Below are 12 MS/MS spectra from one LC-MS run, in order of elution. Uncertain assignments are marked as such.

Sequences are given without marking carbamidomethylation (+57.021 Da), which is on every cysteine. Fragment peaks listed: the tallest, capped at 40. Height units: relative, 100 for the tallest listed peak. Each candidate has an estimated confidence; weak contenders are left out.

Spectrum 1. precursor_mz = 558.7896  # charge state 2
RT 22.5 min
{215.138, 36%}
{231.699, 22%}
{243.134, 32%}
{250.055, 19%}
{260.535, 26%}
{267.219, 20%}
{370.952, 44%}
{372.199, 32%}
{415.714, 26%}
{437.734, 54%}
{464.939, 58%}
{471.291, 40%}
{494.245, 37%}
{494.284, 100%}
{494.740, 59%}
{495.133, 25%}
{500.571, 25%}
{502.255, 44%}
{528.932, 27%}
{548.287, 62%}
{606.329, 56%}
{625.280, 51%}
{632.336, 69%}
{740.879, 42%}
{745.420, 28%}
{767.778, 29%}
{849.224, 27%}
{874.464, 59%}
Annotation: no assignments
Possible sequences: unassigned
Observed mass: 1115.565 Da

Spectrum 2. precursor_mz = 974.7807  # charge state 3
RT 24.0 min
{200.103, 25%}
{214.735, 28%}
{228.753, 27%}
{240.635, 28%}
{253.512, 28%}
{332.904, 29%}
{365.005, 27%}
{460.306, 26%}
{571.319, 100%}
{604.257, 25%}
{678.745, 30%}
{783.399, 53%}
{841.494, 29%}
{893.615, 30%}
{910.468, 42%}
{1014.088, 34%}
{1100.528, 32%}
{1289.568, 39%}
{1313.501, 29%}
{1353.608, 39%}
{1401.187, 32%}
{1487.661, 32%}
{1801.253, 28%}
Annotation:
- y5, 571.319
- y7 +PD, 783.399
- b2 +AQ, 200.103
- y23-NH3++, 1289.568
- y24-NH3++, 1353.608
Possible sequences:
1) AQQQSGDAWGISHDQHQQHPDPQQAK (prob. 60%)
Observed mass: 2921.320 Da

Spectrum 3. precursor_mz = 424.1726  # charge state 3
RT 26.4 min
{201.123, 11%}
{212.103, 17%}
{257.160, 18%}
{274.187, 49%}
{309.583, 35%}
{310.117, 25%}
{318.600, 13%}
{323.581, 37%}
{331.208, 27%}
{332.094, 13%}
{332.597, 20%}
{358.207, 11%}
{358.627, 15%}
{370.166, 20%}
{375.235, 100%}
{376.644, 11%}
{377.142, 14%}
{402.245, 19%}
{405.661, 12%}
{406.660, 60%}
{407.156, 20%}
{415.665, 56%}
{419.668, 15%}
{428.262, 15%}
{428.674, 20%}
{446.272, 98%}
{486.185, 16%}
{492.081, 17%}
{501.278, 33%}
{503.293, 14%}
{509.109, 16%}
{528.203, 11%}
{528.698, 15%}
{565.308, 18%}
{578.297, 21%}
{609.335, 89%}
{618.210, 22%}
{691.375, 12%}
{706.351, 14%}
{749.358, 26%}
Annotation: no assignments
Possible sequences: none found
Observed mass: 1269.496 Da

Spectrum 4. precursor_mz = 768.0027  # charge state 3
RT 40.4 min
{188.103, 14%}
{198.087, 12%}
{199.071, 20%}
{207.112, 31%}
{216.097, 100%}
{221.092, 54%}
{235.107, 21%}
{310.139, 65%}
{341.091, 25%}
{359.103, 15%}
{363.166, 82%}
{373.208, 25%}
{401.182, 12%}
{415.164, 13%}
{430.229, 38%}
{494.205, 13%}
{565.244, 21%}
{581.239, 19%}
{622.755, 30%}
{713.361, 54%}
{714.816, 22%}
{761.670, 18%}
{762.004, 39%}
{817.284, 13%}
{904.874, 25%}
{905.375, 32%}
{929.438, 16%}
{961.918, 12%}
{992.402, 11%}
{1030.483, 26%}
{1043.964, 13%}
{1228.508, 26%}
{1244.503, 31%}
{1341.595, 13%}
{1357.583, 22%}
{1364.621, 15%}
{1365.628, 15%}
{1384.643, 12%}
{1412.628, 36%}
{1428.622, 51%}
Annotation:
- y3 +YGA, 310.139
- y19++, 1043.964
- b2 +TN, 216.097
- b3 +F, 363.166
- b4 +M, 494.205
- b5 +A, 565.244
- b16++, 904.874
- b2-H2O, 198.087
- b2-NH3, 199.071
- b13-CH4SO, 1428.622
- a2, 188.103
- parent-H2O+++, 762.004
- b16++ M+1, 905.375
Possible sequences:
1) TNFMAPGM[+15.9949]EEDRPMGQIAYGA (prob. 45%)
2) TNFMAPGMEEDRPM[+15.9949]GQIAYGA (prob. 40%)
Observed mass: 2300.986 Da

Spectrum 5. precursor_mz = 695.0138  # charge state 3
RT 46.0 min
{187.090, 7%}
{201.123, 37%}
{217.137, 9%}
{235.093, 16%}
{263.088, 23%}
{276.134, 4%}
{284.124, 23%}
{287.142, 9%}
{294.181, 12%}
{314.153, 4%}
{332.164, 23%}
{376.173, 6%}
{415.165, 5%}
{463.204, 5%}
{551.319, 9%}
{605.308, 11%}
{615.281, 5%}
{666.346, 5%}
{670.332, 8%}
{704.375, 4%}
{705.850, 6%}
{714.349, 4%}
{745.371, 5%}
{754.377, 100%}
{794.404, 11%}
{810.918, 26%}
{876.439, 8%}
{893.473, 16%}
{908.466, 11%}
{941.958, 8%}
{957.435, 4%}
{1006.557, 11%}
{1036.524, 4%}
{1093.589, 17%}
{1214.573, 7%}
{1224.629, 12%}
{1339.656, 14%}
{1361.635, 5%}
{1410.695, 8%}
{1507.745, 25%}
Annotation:
- y2 +FK, 294.181
- y4 +KE, 551.319
- y5 +D, 666.346
- y6 +Q, 794.404
- y7 +V, 893.473
- y8 +L, 1006.557
- y9 +S, 1093.589
- y10 +M, 1224.629
- y11 +D, 1339.656
- y11++, 670.332
- y12 +A, 1410.695
- y12++, 705.850
- y13 +P, 1507.745
- y13++, 754.377
- y14++ +L, 810.918
- y15++ +M, 876.439
- y16++ +M, 941.958
- b2 +SL, 201.123
- b3 +M, 332.164
- b4 +M, 463.204
- y13-H2O++, 745.371
- b3-H2O, 314.153
- internal MM-CO, 235.093
- internal MM, 263.088
- internal PAD, 284.124
- internal LMM, 376.173
- internal PADM, 415.165
- internal PADMSL, 615.281
Possible sequences:
1) SLMMLPADMSLVQDKEFK (prob. 99%)
Mods: none; Error: -0.2 ppm; Observed mass: 2082.020 Da; Order not fixed by the main ion series: S1-L2, K15-E16, F17-K18

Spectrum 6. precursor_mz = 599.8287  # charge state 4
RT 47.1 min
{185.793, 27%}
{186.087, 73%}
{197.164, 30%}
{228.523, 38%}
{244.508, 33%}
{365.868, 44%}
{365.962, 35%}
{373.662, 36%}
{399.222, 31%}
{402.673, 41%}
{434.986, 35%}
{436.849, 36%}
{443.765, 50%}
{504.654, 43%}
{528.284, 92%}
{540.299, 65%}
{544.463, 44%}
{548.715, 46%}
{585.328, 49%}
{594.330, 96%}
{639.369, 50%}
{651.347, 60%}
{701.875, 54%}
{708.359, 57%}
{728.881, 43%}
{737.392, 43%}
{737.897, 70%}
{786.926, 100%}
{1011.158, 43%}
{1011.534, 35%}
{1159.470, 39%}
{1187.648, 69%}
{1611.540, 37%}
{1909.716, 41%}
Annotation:
- y11, 1187.648
- y11++, 594.330
- y12++ +N, 651.347
- y13++ +T, 701.875
- y14++ +A, 737.392
- y15++ +V, 786.926
- b2 +NA, 186.087
- y11-H2O++, 585.328
- y14-NH3++, 728.881
- b7-NH3, 708.359
- internal PDTIL, 540.299
- internal PDTILV, 639.369
- y14++ M+1, 737.897
Possible sequences:
1) NAPDTILVVATNPVDVLTHAAHK (prob. 90%)
Mods: none; Error: -0.1 ppm; Observed mass: 2395.286 Da; Order not fixed by the main ion series: N1-A2, P3-V8, P13-K23

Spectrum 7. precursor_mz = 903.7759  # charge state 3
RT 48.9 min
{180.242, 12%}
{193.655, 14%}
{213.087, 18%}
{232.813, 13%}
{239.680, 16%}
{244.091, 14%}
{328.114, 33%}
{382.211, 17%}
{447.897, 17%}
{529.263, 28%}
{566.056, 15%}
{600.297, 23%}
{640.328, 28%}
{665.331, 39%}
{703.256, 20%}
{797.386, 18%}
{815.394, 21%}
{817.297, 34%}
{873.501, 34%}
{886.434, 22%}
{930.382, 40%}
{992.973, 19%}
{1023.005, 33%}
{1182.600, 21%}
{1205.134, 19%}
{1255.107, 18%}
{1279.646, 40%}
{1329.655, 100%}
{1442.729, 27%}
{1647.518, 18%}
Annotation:
- y8, 873.501
- y12, 1329.655
- y12++, 665.331
- y13 +I, 1442.729
- y18++, 1023.005
- internal PDD, 328.114
- internal PDDPYD, 703.256
Possible sequences:
1) [-17.0265]-QIIPDDPYDNIIPDEDPDKIVSSK (prob. 60%)
Observed mass: 2708.306 Da

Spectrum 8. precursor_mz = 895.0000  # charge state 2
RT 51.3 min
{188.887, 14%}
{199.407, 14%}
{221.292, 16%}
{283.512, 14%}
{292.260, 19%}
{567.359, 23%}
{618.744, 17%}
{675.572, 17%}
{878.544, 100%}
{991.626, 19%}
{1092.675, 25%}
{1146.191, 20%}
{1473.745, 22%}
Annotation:
- y5, 567.359
- y8 +PTL, 878.544
- y9 +I, 991.626
- y10 +T, 1092.675
Possible sequences:
1) STM[+15.9949]FTLTIPTLPPVVR (prob. 90%)
Mods: oxidation on M3; Error: -0.1 ppm; Observed mass: 1787.985 Da; Order not fixed by the main ion series: S1-L6, P9-L11, P12-R16

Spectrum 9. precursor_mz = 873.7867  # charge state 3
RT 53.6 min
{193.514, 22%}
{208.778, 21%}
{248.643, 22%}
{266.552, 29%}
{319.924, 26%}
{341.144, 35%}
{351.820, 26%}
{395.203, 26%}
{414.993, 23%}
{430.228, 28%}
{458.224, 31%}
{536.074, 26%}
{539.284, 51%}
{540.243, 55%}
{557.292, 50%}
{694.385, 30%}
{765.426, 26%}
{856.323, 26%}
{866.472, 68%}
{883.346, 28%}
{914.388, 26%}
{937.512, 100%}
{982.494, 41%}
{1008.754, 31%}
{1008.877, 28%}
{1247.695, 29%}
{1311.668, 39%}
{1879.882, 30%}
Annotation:
- y3 +YGR, 395.203
- y6 +LSV, 694.385
- y7 +A, 765.426
- y8 +T, 866.472
- y9 +A, 937.512
- y13, 1311.668
- y20++, 982.494
- b5, 458.224
- b6 +V, 557.292
- b4-H2O, 341.144
- b6-H2O, 539.284
- a5, 430.228
- internal PGNVGD, 540.243
Possible sequences:
1) EGTAVVVPGNVGDIGGM[+15.9949]IATALSVYGR (prob. 90%)
Mods: oxidation on M17; Error: +0.3 ppm; Observed mass: 2618.338 Da; Order not fixed by the main ion series: E1-V5, P8-I14, G15-I18, L22-V24, Y25-R27

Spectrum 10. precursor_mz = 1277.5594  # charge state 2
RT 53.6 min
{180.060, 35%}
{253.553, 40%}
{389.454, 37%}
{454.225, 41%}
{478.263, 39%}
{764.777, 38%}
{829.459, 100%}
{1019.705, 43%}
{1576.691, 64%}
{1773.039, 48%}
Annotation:
- y7, 829.459
- y14, 1576.691
Possible sequences:
1) LWDYGVDEGADEEDMPLAELMR (prob. 60%)
Observed mass: 2553.104 Da

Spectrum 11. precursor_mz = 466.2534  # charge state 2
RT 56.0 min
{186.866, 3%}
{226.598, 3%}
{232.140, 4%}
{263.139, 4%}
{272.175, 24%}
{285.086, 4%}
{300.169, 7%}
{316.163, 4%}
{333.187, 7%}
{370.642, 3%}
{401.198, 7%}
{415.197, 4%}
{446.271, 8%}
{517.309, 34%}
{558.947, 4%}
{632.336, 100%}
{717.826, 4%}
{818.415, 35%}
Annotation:
- y5, 632.336
- y6 +W, 818.415
- b2 +LW, 300.169
- y3-NH3, 415.197
- y6-NH3++, 401.198
- a2, 272.175
Possible sequences:
1) LWSIEQR (prob. 35%)
Observed mass: 930.492 Da

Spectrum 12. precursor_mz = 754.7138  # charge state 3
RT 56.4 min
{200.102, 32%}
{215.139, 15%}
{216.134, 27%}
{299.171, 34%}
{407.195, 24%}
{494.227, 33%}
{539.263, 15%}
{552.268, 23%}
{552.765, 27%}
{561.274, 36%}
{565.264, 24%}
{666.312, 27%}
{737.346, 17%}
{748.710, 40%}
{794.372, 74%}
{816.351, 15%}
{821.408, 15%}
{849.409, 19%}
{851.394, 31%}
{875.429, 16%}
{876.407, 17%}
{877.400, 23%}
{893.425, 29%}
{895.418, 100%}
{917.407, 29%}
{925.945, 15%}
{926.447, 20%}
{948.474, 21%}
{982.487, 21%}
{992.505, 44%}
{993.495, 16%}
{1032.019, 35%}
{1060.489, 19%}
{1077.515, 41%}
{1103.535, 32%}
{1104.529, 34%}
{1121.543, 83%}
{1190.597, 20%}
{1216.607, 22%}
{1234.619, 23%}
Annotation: no assignments
Possible sequences: unknown
Observed mass: 2261.120 Da

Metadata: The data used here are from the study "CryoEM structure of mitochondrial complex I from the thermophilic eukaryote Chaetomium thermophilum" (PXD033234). Species sampled: Thermochaetoides thermophila. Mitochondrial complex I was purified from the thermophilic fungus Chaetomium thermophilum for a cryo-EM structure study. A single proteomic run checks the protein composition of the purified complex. Conditions of this sample: material: purified mitochondrial complex I. Proteins were cut into peptides with trypsin. Instrument: Orbitrap Fusion Lumos, HCD.